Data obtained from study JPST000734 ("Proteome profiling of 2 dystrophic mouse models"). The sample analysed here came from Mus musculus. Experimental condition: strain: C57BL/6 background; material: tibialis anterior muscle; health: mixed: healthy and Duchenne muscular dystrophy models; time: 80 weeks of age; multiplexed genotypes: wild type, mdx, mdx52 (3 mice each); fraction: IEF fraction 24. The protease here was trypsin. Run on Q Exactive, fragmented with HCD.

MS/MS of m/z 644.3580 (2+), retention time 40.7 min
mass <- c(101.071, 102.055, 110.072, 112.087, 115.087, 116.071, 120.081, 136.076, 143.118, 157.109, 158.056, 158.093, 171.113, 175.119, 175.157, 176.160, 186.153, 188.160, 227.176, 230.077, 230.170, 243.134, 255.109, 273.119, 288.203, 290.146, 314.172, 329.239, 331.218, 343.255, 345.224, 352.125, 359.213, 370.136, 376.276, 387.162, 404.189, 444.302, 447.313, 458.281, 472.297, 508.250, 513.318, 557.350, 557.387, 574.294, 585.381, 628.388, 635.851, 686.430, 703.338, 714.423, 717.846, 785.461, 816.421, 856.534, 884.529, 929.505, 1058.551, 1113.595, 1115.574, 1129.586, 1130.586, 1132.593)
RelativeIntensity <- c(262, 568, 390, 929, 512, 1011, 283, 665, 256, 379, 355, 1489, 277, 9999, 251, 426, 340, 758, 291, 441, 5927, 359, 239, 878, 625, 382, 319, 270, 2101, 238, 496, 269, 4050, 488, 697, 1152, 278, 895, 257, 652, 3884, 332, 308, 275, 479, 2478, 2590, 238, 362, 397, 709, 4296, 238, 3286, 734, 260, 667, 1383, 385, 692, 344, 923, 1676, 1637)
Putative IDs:
1. [TMT6plex]-ELLEAVNDR (0.99)
Chemical formula: C52[13C]4H95N14[15N]O19; Calculated mass: 1286.7033 Da; Error: -1.5 ppm; Intensity explained: 77%; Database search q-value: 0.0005; Order not fixed by the main ion series: none
Annotation: y(1) (175.119); cleaved tag (230.170); b(4) (714.423); b(1) (359.213); b(2) (472.297); b(5) (785.461); b(3) (585.381); y(5) (574.294); a(1) (331.218); y(1)-NH3 (158.093); y(8) (929.505); y(3)-NH3 (387.162); imm R-NH3 (112.087); a(2) (444.302); y(2)-NH3 (273.119); y(7) (816.421); y(6) (703.338); b(8) (1113.595); b(6) (884.529); imm E (102.055); a(3) (557.387); internal-ND (230.077); a(4) (686.430); y(2) (290.146); y(1)-H2O (157.109); precursor-NH3++ (635.851); internal-LE (243.134); internal-LEA (314.172); internal-LL (227.176); y(3) (404.189); internal-AV (171.113); a(6) (856.534); internal-AV-CO (143.118)